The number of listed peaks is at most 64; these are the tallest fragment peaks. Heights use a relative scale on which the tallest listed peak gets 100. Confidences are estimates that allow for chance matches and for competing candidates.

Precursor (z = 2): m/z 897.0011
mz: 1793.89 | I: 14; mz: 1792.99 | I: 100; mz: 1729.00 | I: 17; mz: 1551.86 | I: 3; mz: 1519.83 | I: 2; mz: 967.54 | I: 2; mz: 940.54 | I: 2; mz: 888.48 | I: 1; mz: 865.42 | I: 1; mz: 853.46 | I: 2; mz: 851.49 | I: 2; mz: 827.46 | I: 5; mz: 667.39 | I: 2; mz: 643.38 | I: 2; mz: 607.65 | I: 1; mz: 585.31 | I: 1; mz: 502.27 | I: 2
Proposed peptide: LQM(ox)ITIHLPSPVTAQK [90%]
Theoretical neutral mass: 1791.9917 Da
Matched intensity: 75%
Bonds covered: 5 of 15
Protein: Elongation factor 2 (Eef2, P58252)
Taxon: Mus musculus
Residues the ladder does not order: L1-Q2, M3-I4, T5-H7, P9-S10, P11-K16
Identified fragments:
mz: 1793.89 | I: 14 | assignment: ?; mz: 1792.99 | I: 100 | assignment: prec; mz: 1729.00 | I: 17 | assignment: ?; mz: 1551.86 | I: 3 | assignment: y(14); mz: 1519.83 | I: 2 | assignment: ?; mz: 967.54 | I: 2 | assignment: ?; mz: 940.54 | I: 2 | assignment: y(9); mz: 888.48 | I: 1 | assignment: prec-17^2+; mz: 865.42 | I: 1 | assignment: ?; mz: 853.46 | I: 2 | assignment: b(7); mz: 851.49 | I: 2 | assignment: ?; mz: 827.46 | I: 5 | assignment: y(8); mz: 667.39 | I: 2 | assignment: ?; mz: 643.38 | I: 2 | assignment: y(6); mz: 607.65 | I: 1 | assignment: ?; mz: 585.31 | I: 1 | assignment: b(5)-18; mz: 502.27 | I: 2 | assignment: b(4)

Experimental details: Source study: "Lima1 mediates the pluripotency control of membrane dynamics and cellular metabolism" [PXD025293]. Species sampled: Mus musculus. Sample details: treatment: proximity-dependent biotinylation of Lima1 interactors; extract: anti-biotin antibody enrichment of biotinylated peptides. Enzymatic digestion was performed using trypsin. The experiment used timsTOF Pro as its mass spectrometer. The software merged each recognised isotope cluster into one peak at charge 1.